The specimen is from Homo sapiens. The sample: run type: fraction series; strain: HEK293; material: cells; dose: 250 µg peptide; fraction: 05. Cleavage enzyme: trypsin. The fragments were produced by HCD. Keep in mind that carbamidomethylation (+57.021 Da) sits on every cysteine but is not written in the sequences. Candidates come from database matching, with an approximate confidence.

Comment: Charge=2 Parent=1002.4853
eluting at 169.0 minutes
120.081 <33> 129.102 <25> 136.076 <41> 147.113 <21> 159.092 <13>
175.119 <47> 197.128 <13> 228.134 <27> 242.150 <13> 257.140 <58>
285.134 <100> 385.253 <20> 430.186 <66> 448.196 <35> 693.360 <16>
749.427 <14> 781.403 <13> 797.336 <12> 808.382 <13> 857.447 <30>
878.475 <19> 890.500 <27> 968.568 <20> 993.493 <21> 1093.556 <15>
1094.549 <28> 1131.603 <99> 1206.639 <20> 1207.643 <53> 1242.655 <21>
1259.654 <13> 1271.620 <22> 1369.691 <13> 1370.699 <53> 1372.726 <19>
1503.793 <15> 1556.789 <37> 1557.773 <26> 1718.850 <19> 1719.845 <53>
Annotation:
| m/z | ion |
|---|---|
| 175.119 | y1 |
| 749.427 | y6 |
| 878.475 | y7 |
| 993.493 | y8 |
| 1094.549 | y9 |
| 1207.643 | y10 |
| 1370.699 | y11 |
| 1556.789 | y12 |
| 1719.845 | y13 |
| 285.134 | b2 |
| 448.196 | b3 |
| 797.336 | b5 |
| 430.186 | b3-H2O |
| 257.140 | a2 |
| 242.150 | int(IQ) |
| 120.081 | immonium F |
| 136.076 | immonium Y |
| 159.092 | immonium W |
Suggested sequence: HFYWYLTN(deam)EGIQYLR
Match confidence: 99%
Alternatives: none found
Modified residues: deamidation on N8 | Theoretical neutral mass: 2002.9577 Da | Precursor error: -0.8 ppm | Intensity explained: 58% | Bonds covered: 9 of 14 | From protein: Small ribosomal subunit protein eS10 (RPS10, P46783) | Location: 66-80 | Order not fixed by the main ion series: H1-F2, G10-L14